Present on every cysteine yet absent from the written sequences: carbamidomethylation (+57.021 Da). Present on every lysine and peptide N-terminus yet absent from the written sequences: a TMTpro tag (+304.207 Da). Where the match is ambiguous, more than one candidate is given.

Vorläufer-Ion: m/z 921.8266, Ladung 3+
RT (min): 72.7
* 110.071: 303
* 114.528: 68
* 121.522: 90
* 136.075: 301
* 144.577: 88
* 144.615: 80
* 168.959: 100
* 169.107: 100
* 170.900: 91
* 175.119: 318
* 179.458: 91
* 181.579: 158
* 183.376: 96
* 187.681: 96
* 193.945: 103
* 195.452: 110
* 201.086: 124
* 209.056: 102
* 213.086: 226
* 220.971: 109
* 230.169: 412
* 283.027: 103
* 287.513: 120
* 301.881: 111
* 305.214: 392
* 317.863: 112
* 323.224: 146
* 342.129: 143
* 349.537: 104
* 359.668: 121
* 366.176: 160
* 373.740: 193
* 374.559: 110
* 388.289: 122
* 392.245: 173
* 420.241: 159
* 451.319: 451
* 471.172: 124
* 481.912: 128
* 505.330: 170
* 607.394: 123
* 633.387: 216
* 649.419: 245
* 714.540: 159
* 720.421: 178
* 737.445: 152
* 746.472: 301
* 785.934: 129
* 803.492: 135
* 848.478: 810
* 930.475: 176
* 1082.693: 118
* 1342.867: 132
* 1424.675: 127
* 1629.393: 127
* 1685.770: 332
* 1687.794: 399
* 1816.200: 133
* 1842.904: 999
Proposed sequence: SLQSQPGTQTLAEAEDGPPTK
Chance of being right: 90%
Modified residues: only the fixed ones | Formula: C106[13C]14H197N27[15N]4O42 | Calculated mass: 2762.4583 Da | Precursor mass error: -0.1 ppm | Share of listed intensity explained: 29% | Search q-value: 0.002 | Protein: Target of EGR1 protein 1 (Toe1, Q9D2E2) | Protein's organism: Mus musculus | Precursor neutral mass: 2762.458 Da | Residues whose order the peaks leave open: P6-D16, P19-T20
Marked peaks: 451.319 y1, 649.419 y3, 746.472 y4, 373.740 y4(2+), 803.492 y5, 392.245 b1, 505.330 b2, 633.387 b3, 720.421 b4, 848.478 b5, 305.214 whole tag

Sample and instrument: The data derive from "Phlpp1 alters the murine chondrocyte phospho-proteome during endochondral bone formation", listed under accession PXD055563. Organism: Mus musculus. Recorded for this sample: material: chondrocytes; extract: total protein (unenriched); fraction: 09. Peptides were generated by digestion with trypsin. MS/MS acquired on Orbitrap Fusion Lumos.